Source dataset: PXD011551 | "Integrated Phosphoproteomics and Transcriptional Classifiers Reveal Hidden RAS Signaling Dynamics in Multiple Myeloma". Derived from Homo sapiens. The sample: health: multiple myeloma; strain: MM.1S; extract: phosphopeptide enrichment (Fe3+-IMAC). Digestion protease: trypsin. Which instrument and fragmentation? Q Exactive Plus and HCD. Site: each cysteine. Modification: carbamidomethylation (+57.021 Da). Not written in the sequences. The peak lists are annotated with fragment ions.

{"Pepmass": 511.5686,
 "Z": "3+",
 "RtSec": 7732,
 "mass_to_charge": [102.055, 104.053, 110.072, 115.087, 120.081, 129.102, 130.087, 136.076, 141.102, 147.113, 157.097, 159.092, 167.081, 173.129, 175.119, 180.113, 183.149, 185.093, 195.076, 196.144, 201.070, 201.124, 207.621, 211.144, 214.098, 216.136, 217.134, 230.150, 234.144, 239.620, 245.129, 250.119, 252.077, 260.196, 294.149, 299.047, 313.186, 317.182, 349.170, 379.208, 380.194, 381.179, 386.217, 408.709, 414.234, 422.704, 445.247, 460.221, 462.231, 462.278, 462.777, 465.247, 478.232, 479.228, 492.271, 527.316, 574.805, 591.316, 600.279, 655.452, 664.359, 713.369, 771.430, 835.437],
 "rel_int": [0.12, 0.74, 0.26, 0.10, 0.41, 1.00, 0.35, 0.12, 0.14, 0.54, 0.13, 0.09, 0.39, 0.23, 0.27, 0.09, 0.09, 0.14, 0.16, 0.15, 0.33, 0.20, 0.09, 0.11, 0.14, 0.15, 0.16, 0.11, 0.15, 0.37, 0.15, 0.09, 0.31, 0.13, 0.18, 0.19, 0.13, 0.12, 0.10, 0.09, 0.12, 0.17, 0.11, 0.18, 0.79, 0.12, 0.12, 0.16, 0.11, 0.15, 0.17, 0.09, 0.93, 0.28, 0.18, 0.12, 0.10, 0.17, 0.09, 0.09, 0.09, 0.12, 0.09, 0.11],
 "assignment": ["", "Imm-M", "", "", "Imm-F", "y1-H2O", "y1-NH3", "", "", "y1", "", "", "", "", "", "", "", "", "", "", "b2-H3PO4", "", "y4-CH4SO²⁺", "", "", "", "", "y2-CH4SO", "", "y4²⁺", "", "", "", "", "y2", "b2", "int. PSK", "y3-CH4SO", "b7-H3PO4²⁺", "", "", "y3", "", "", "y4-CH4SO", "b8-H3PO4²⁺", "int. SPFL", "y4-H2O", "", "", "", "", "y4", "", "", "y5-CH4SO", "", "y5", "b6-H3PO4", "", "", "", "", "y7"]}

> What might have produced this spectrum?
{"MS(+79.97)PSKSPFLPSM(+15.99)K": "good, 85%", "MSPSKS(+79.97)PFLPSM(+15.99)K": "speculative, 10%"}
The doubt is over which residue is modified.

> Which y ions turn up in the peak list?
y1, y2, y3, y4, y5 and y7.

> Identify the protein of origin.
AT-rich interactive domain-containing protein 1B (ARID1B, Q8NFD5), residues 1637 to 1649.

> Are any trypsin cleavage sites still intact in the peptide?
Cleavage did not occur after K5; the total is 1.

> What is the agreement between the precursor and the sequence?
Expected m/z 511.5678; deviation +1.6 ppm.